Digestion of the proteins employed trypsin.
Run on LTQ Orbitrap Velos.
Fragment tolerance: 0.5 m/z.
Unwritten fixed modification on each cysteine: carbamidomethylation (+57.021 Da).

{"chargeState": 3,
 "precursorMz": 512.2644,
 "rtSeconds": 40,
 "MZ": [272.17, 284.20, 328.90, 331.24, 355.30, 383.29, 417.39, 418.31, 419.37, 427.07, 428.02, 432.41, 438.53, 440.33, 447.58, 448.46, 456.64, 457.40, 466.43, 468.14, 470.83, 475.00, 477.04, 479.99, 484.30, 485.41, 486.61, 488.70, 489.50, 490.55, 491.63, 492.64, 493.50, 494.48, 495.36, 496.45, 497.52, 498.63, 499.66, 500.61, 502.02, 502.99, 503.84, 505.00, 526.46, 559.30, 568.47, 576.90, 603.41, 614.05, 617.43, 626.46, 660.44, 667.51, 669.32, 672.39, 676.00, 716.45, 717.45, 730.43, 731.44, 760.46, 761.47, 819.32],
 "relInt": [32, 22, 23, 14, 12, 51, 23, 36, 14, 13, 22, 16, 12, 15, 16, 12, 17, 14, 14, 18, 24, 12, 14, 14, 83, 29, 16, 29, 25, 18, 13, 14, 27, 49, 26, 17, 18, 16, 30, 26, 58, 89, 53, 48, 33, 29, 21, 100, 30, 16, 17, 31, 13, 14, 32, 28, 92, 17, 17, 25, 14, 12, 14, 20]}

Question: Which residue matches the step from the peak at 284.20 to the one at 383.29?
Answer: Spacing 99.09 -> valine (V), residue mass 99.07.

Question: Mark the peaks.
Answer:
* 272.17 = y2 +PR
* 484.30 = y4 +PD
* 492.64 = y8²⁺
* 576.90 = y10²⁺ +PA
* 626.46 = y11²⁺ +V
* 676.00 = y12²⁺ +V
* 284.20 = b3 +AIV
* 383.29 = b4 +V
* 526.46 = b10²⁺
* 485.41 = y4 iso1

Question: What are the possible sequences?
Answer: {"AIVVPAEENQPDPR": "high"}